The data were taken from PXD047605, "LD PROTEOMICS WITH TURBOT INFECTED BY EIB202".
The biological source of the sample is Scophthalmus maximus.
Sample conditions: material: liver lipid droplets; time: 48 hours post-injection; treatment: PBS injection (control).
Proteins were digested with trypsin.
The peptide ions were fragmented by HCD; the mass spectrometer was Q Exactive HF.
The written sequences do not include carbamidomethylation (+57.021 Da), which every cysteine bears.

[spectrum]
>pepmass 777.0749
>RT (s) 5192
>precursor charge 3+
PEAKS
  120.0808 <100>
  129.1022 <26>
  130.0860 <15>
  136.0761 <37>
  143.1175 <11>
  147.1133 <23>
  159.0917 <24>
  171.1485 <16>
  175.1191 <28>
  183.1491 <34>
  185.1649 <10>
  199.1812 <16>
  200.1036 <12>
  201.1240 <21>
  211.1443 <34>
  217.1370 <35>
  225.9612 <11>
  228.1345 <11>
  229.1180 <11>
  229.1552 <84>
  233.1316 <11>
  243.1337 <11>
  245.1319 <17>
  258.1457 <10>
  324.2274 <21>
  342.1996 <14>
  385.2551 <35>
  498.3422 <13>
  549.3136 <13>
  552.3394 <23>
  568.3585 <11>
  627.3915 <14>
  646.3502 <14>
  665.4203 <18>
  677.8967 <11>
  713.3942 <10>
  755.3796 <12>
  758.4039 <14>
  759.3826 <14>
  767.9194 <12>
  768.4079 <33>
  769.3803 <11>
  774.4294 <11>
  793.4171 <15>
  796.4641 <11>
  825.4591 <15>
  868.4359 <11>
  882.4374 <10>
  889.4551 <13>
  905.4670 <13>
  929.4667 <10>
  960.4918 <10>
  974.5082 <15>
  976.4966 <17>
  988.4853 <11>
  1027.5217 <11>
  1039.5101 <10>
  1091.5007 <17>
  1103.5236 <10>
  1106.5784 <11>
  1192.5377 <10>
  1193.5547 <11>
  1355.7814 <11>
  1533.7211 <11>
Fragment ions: 229.1552 = y2 | 385.2551 = y3 | 498.3422 = y4 | 627.3915 = y5 | 774.4294 = y6 | 889.4551 = y7 | 1091.5007 = y9 | 1192.5377 = y10 | 1533.7211 = y13 | 245.1319 = b2 | 568.3585 = b5 | 796.4641 = b7 | 211.1443 = y2-H2O | 929.4667 = y16-NH3^2 | 217.1370 = a2 | 324.2274 = internal LPI | 552.3394 = internal PILLD | 665.4203 = internal PILLDL
Rank 1: MLPILLDLLDTDSDM[Oxidation]ELRPL 99%
PTMs: oxidation on M15 | Formula: C102H173N23O34S2 | Monoisotopic mass: 2328.1957 Da | Precursor mass error: +3.1 ppm | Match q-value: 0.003 | Precursor neutral mass: 2328.203 Da | Termini: one end was not made by the enzyme | Order taken from the database: M1-L2, P3-L5, L6-D7, L8-D10, D12-S13, P19-L20